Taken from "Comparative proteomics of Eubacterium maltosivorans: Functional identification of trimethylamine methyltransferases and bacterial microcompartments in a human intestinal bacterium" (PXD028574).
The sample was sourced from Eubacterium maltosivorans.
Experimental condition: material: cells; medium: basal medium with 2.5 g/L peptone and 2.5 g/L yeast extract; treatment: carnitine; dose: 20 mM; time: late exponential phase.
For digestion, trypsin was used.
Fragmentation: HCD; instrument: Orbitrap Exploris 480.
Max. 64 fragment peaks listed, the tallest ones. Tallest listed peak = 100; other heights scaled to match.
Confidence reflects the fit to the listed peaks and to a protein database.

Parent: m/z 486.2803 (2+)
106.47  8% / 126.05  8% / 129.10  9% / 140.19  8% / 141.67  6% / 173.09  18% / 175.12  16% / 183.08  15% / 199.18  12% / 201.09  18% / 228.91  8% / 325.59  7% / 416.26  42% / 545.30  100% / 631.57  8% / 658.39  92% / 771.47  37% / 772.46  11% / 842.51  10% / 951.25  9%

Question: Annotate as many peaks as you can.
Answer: 175.12 y1 | 416.26 y3 | 545.30 y4 | 658.39 y5 | 771.47 y6 | 842.51 y7 | 201.09 b2 | 183.08 b2-H2O | 173.09 a2

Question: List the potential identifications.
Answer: EALLEQIR [99%]

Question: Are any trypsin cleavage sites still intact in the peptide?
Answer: Zero missed sites.

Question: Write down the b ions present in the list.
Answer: b2.

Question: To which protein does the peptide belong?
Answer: Carbamoyl phosphate synthase small chain (carA, A0A4P9C817), residues 147 to 154.